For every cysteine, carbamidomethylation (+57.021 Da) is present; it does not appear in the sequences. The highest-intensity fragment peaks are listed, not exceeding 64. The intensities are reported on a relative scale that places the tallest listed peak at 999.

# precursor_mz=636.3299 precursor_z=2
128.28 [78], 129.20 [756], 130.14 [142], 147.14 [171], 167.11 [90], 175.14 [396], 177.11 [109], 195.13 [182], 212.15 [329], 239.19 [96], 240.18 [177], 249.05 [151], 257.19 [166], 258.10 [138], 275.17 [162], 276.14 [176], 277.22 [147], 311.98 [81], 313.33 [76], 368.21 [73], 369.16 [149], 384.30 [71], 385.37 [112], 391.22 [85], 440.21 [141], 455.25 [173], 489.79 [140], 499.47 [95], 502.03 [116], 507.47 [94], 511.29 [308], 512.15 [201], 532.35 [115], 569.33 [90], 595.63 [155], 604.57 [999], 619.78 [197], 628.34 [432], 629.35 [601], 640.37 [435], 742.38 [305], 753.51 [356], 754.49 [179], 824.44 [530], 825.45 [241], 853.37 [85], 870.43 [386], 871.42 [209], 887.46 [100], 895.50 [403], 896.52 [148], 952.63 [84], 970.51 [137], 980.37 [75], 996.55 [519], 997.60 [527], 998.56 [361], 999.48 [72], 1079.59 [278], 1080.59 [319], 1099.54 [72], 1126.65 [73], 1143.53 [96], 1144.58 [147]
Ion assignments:
175.14: y1+ +R
369.16: y3+ +GH
440.21: y4+ +A
511.29: y5+ +A
640.37: y6+ +E
753.51: y7+ +L
824.44: y8+ +A
895.50: y9+ +A
996.55: y10+ +T
1143.53: y11+ +M[Oxidation]
276.14: b2+ +KM[Oxidation]
368.21: y7-H2O++
1126.65: y11-NH3+
1079.59: b11-H2O+
1080.59: b11-NH3+
754.49: y7+ iso1
825.45: y8+ iso1
896.52: y9+ iso1
Peptide matches: {"KM[Oxidation]TAALEAAGHR": "very strong, 99%"}
Modifications: oxidation on M2
Calculated mass: 1270.6452 Da
Cleavages seen: 10 of 11
From protein: Prolyl oligopeptidase family protein (MSMEG_0899, A0QQW4)
Species: Mycolicibacterium smegmatis
Observed mass: 1270.645 Da

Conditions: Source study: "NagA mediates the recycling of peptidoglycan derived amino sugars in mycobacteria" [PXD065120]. Derived from Mycolicibacterium smegmatis. Sample details: material: whole cells; medium: Middlebrook 7H9; time: mid-exponential phase (OD600 0.8); genotype: nagA deletion mutant. Digestion protease: trypsin. For these measurements the instrument was Orbitrap Fusion. Expect fragment mass errors of up to 0.5 m/z.